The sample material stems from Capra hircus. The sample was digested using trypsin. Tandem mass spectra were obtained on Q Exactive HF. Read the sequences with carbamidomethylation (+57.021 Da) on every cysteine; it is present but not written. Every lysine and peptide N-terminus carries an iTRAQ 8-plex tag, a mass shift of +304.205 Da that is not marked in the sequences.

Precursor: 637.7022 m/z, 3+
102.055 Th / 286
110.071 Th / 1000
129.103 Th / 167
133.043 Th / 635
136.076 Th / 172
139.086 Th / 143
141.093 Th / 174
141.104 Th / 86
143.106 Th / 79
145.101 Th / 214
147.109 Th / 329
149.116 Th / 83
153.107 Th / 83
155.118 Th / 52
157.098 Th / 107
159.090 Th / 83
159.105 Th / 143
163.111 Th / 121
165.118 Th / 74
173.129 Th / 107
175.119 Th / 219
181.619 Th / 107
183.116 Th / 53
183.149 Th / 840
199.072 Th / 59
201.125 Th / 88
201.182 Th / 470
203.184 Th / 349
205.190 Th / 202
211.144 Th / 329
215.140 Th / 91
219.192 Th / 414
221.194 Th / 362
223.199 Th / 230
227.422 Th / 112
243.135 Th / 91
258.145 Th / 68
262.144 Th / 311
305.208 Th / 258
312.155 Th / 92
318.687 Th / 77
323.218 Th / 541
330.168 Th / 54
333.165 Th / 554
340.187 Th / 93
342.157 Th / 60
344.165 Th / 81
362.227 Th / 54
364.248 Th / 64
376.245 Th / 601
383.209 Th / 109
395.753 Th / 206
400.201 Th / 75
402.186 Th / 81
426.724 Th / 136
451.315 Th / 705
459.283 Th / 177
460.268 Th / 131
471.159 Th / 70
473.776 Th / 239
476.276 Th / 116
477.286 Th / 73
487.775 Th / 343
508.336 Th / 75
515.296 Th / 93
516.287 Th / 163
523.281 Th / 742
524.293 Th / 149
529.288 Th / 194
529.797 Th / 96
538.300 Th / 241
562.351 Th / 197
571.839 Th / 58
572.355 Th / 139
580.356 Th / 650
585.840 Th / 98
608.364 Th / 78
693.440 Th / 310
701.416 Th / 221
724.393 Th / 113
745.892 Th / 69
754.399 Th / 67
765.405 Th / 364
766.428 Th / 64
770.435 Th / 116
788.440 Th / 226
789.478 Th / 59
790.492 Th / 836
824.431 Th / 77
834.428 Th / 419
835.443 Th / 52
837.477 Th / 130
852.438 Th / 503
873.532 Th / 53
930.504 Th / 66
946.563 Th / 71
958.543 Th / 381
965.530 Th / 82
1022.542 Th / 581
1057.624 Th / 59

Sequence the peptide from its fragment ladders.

The precursor at m/z 637.7022, charge 3+, has a neutral mass of 1910.085 Da.

y ladder, starting at 19.018 for water plus a proton, read from the C-terminus:
y1 451.315: +432.297 = K(+304.21)
y2 580.356: +129.041 = E
y3 693.440: +113.084 = L/I
y4 790.492: +97.052 = P
Intact peptide (MH+) less the final y ion: 1120.60 = a gap (residues unknown)

Take a proton (1.007) as the start and read the b series from the N-terminus:
b1 376.245: +375.238 = A with the terminal +304.21
b2 523.281: +147.036 = M(+15.99)
b4 765.405: +242.124 = possibly E + L/I (order not shown)
b5 852.438: +87.033 = S
b6 965.530: +113.092 = L/I
b7 1022.542: +57.012 = G

Across the two ladders, b 1022.542 to the complement of y 790.492: 99.07 = V

Putting the steps together: AM(ox)<242.124>SLGVPLEK. This is not a full sequence. L = Leu or Ile.

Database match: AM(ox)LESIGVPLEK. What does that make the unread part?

- LE: calculated 242.127, observed 242.124
Whole peptide: calculated 1910.101 Da, measured 1910.085.

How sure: confident
Assignments: y1+ +K = 451.315 | y2+ +E = 580.356 | y3+ +L = 693.440 | y4+ +P = 790.492 | y4++ = 395.753 | b1+ +A = 376.245 | b2+ +M(ox) = 523.281 | b4+ +LE = 765.405 | b5+ +S = 852.438 | b6+ +I = 965.530 | b7+ +G = 1022.542 | y2-H2O+ = 562.351 | b2-CH4SO+ = 459.283 | b5-CH4SO+ = 788.440 | b5-H2O+ = 834.428 | b7-CH4SO+ = 958.543 | a3+ = 608.364 | internal-SIG = 258.145 | immonium E = 102.055 | tag ion = 305.208